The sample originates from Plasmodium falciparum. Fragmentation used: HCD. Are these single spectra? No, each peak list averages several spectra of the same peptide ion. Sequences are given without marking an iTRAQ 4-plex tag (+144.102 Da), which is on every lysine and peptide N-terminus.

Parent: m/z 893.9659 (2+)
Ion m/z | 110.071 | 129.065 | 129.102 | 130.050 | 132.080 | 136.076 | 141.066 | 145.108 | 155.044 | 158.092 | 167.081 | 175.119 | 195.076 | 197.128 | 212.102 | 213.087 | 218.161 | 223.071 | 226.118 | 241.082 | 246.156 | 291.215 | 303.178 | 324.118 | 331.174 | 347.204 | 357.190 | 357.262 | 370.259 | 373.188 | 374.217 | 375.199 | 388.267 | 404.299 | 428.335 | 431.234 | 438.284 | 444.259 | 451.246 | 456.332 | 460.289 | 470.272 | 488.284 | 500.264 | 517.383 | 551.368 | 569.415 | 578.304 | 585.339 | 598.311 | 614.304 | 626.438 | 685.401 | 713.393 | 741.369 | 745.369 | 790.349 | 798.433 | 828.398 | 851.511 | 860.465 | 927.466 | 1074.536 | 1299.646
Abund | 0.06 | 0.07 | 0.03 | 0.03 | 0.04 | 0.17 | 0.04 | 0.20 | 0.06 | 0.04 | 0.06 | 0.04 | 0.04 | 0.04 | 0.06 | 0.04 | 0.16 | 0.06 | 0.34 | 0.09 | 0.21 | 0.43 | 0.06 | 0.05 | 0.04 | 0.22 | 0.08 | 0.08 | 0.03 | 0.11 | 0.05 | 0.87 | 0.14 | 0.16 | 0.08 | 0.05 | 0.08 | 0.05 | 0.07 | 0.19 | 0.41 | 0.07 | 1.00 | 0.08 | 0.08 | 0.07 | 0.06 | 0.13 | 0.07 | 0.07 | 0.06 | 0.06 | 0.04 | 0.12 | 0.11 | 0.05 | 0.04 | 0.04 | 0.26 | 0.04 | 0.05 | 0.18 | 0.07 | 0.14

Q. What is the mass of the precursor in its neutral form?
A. That works out to 1785.917 Da: (m/z − 1.00728) × 2.

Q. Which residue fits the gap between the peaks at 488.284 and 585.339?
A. The step is 97.055; proline (P) has residue mass 97.053 and matches it.

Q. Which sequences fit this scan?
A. TELPQFVSYFQQR (firm)

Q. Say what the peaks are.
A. {"488.284": "b3", "375.199": "b2", "460.289": "a3", "226.118": "internal PQ", "828.398": "y6", "347.204": "a2", "246.156": "b1", "145.108": "whole tag", "927.466": "y7", "136.076": "Y immonium", "218.161": "a1", "1299.646": "y10", "578.304": "y4", "713.393": "b5", "741.369": "y5", "373.188": "internal PQF", "357.190": "b2-H2O", "1074.536": "y8", "585.339": "b4", "470.272": "b3-H2O", "303.178": "y2", "431.234": "y3", "860.465": "b6", "685.401": "a5", "175.119": "y1", "158.092": "y1-NH3"}

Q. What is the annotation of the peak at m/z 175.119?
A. The annotation at m/z 175.119 is y1, which stands for the last residue (R), charge 1+.